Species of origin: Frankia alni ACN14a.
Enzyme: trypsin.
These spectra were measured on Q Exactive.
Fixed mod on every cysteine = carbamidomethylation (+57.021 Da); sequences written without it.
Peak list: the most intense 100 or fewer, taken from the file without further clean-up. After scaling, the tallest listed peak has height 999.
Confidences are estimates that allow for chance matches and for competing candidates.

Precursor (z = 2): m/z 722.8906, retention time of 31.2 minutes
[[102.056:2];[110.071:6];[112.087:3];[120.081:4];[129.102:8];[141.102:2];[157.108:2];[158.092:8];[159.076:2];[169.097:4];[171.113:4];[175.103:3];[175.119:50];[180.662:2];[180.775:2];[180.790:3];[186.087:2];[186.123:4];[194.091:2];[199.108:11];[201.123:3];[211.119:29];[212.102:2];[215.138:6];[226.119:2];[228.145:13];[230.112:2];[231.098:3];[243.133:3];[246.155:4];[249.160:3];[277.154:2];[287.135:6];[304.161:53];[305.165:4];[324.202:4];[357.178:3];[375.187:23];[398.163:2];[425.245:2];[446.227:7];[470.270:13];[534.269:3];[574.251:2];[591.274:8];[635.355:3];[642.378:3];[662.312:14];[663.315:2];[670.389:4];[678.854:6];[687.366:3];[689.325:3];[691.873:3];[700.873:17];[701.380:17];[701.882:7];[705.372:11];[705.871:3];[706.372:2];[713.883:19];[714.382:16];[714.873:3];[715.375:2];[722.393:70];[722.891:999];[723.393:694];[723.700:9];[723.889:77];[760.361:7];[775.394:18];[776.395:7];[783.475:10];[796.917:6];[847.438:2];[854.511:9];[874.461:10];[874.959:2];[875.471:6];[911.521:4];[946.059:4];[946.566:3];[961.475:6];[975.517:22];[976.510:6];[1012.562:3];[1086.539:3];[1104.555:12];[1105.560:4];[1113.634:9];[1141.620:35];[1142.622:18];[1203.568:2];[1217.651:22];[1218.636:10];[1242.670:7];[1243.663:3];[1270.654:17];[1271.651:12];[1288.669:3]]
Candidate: ARLETVLAGTEER, very strong, 99%
PTMs: none | Theoretical neutral mass: 1443.7682 Da | Error: -1.0 ppm | Explained intensity: 88% | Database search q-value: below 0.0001 | From protein: ATPase involved in DNA repair (FRAAL0957, Q0RS42) | Protein's organism: Frankia alni | Order not fixed by the main ion series: T10-E11
Fragment ions:
* 722.89 = parent^2
* 723.39 = parent^2 13C
* 723.89 = parent^2 13C2
* 304.16 = y2
* 175.12 = y1
* 1141.62 = b11
* 211.12 = b2-NH3
* 975.52 = y9
* 1217.65 = y11
* 713.88 = parent-H2O^2
* 775.39 = y7
* 1142.62 = b11 13C
* 1270.65 = b12
* 714.38 = parent-H2O^2 13C
* 662.31 = y6
* 470.27 = b4
* 228.15 = b2
* 1271.65 = b12 13C
* 1104.56 = y10
* 874.46 = y8
* 783.48 = b7
* 854.51 = b8
* 158.09 = y1-NH3
* 591.27 = y5
* 1242.67 = a12
* 776.40 = y7 13C
* 875.47 = y8 13C
* 215.14 = internal LE-CO
* 678.85 = y12-NH3^2
* 287.14 = y2-NH3
* 324.20 = b3-NH3
* 305.17 = y2 13C
* 1105.56 = y10 13C
* 670.39 = b6
* 911.52 = b9
* 687.37 = y12^2
* 243.13 = internal LE
* 201.12 = internal TV
* 231.10 = internal ET
* 112.09 = imm. R-NH3
* 1243.66 = a12 13C
* 1086.54 = y10-H2O
* 159.08 = internal GT
* 574.25 = y5-NH3
* 102.06 = imm. E
* 212.10 = internal AGT-H2O
* 663.32 = y6 13C
* 157.11 = y1-H2O
* 230.11 = internal AGT